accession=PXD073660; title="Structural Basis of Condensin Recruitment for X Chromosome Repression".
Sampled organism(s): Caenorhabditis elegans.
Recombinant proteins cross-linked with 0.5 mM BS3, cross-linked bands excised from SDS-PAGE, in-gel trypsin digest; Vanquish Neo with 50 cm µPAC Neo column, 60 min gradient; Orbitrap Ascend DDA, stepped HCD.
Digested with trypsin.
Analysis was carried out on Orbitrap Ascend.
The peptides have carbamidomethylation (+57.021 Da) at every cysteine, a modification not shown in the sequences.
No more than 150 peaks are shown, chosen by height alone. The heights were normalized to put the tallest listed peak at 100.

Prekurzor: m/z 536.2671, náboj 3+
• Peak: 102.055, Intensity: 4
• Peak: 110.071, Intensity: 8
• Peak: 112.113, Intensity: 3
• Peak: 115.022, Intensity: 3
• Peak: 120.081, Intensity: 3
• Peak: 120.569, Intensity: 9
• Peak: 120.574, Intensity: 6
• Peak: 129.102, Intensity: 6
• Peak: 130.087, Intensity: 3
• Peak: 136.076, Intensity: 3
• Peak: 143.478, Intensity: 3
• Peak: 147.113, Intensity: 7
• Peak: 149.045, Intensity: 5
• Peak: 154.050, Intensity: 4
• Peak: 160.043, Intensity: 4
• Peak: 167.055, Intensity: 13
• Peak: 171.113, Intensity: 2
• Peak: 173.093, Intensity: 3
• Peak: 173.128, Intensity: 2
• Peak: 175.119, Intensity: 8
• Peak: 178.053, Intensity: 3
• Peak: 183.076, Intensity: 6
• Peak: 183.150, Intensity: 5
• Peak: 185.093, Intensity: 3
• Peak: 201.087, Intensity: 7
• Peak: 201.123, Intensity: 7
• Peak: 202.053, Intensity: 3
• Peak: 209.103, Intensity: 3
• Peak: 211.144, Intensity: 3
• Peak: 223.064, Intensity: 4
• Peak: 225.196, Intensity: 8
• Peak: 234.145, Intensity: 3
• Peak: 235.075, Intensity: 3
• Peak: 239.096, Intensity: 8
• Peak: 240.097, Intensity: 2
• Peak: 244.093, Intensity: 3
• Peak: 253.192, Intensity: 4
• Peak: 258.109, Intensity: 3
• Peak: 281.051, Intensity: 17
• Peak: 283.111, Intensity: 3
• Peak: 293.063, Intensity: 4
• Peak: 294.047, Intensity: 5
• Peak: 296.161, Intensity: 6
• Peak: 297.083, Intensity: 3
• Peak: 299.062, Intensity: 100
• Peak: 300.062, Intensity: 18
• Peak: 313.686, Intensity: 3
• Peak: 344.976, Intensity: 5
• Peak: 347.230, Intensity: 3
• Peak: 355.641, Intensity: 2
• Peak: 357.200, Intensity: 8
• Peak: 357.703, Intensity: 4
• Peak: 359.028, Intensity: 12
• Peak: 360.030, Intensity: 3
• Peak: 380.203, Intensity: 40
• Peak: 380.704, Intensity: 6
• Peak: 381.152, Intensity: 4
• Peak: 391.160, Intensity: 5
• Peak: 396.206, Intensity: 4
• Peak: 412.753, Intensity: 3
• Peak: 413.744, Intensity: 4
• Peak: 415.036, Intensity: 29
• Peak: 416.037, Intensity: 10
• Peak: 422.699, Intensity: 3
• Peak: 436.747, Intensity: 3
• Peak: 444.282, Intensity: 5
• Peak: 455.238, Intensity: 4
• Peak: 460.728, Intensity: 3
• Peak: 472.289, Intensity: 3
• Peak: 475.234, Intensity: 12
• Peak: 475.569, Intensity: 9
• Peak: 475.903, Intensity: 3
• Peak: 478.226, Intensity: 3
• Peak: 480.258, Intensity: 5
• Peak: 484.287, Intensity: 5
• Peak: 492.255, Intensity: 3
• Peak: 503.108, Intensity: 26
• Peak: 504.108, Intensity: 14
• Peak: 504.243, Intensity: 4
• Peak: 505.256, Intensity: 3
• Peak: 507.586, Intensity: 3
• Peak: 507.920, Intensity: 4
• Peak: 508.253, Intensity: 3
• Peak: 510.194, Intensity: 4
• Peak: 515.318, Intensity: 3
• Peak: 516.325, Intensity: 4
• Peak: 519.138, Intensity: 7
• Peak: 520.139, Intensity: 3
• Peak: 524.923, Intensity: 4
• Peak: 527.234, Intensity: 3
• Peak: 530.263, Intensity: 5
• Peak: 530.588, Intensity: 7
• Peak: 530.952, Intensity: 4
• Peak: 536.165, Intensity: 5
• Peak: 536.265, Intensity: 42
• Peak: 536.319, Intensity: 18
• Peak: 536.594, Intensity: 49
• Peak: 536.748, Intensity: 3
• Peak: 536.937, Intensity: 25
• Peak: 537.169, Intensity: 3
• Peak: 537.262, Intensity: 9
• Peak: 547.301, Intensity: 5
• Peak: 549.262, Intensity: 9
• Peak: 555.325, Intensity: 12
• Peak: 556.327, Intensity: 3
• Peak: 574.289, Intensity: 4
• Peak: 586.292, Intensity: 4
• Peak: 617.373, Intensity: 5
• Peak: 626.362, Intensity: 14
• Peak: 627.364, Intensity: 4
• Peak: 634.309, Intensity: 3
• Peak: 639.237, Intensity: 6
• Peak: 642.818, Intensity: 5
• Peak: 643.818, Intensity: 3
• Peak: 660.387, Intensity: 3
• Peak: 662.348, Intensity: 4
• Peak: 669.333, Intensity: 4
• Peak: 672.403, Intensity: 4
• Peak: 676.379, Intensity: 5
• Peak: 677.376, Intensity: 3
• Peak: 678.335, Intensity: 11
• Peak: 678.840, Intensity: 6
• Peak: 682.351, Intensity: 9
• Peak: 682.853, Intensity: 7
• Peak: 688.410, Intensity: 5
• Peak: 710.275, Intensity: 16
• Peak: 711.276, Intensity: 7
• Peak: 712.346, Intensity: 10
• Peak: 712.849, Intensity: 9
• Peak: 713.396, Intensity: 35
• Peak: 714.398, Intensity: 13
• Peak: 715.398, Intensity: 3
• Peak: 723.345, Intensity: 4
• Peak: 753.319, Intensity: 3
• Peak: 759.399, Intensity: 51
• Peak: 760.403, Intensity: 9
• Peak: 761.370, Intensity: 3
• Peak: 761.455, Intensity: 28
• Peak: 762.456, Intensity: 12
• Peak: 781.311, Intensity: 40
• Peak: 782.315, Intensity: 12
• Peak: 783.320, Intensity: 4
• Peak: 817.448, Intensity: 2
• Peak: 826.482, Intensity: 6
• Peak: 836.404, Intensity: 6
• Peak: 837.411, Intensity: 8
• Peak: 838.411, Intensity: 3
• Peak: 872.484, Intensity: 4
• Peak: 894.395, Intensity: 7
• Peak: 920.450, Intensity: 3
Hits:
1) DQHEEAALSAAHLSK	99%
Calculated monoisotopic mass: 1605.7747 Da
Mass error: +3.0 ppm
Source protein: Mitotic chromosome and X-chromosome-associated protein mix-1 (mix-1, Q09591)
Residues: 291-305
Protein's organism: Caenorhabditis elegans
Precursor neutral mass: 1605.779 Da
Specificity: one end was not made by the enzyme
Residues the ladder does not order: D1-Q2
Fragment ions:
536.265 p^3
781.311 b7
713.396 y7
710.275 b6
626.362 y6
714.398 y7 isotope
782.315 b7 isotope
555.325 y5
682.351 y13^2
357.200 y7^2
110.071 immonium H
682.853 y13^2 isotope
530.588 p-NH3^3
147.113 y1
894.395 b8
711.276 b6 isotope
129.102 y1-H2O
826.482 y8
639.237 b5
530.263 p-H2O^3
391.160 b7^2
484.287 y4
627.364 y6 isotope
102.055 immonium E
381.152 b3
413.744 y8^2
455.238 y13^3
783.320 b7 2nd isotope
510.194 b4
357.703 y7^2 isotope
130.087 y1-NH3
234.145 y2
347.230 y3
313.686 y6^2
753.319 a7
556.327 y5 isotope
244.093 b2
715.398 y7 2nd isotope
355.641 b6^2